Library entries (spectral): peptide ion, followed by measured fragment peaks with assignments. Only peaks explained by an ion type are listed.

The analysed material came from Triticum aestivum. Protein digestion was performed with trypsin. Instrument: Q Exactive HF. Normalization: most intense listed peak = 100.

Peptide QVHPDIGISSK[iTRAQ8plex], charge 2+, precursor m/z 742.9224
110.071, 100 = immonium H
200.139, 12 = a2
210.124, 14 = b2-18
213.087, 15 = int. PD
235.118, 13 = int. HP
237.134, 8 = int. VH
347.182, 44 = b3-18
348.166, 29 = b3-17
365.193, 58 = b3
383.192, 11 = int. PDIG
451.315, 15 = y1
538.348, 8 = y2
560.827, 8 = y8(2+)
620.351, 16 = y9-18(2+)
625.380, 30 = y3
629.356, 19 = y9(2+)
733.914, 21 = precursor-18(2+)
734.410, 24 = precursor-17(2+)
795.486, 24 = y5
908.569, 18 = y6
1023.594, 12 = y7
1120.648, 66 = y8
Estimated probability: 99%